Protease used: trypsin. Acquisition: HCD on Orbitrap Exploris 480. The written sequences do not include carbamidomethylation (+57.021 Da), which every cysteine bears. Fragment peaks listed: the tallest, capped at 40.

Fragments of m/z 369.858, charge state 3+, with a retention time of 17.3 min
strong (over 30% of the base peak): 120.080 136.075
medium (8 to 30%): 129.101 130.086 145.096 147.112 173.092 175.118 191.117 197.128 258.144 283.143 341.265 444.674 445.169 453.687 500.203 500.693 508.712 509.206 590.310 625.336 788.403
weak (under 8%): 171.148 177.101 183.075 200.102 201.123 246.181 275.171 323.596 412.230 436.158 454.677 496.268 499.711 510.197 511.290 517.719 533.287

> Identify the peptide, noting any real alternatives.
1) TAFYNVHQK (confidence 0.99)

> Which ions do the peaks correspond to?
120.080 imm F, 129.101 y1-H2O, 130.086 y1-NH3, 136.075 imm Y, 145.096 a2, 147.112 y1, 173.092 b2, 258.144 y2-NH3, 275.171 y2, 412.230 y3, 625.336 y5, 788.403 y6

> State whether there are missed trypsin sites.
Missed sites: 0.

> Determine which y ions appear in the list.
y1, y2, y3, y5 and y6.